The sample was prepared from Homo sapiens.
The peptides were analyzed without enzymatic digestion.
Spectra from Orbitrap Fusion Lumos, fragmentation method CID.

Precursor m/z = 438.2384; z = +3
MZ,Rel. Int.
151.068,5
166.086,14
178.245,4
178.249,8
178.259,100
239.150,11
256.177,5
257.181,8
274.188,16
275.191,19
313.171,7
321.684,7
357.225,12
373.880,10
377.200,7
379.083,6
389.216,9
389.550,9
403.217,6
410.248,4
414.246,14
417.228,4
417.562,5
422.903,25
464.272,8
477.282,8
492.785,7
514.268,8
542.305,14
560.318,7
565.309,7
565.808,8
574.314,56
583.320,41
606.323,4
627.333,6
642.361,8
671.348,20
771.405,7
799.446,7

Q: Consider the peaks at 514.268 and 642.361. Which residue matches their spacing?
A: The interval measures 128.093 and matches lysine (K), residue mass 128.095.

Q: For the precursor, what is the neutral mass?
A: 1311.693 Da; that is (m/z − 1.00728) times 3.

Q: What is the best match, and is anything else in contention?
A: RTVGQEKKGYF
P(correct): 98%

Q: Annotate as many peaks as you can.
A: 166.086 (y1), 313.171 (y5-NH3^2+), 321.684 (y5^2+), 357.225 (b3), 377.200 (y6-H2O^2+), 414.246 (b4), 464.272 (b8^2+), 477.282 (internal KKGY), 492.785 (b9^2+), 514.268 (y4), 542.305 (b5), 565.309 (b10-H2O^2+), 565.808 (b10-H2O^2+ isotope), 574.314 (b10^2+), 642.361 (y5), 671.348 (b6), 771.405 (y6), 799.446 (b7)

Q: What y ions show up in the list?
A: y1, y4, y5 and y6.

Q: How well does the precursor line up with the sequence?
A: The theoretical m/z is 438.2385, which gives an error of -0.1 ppm.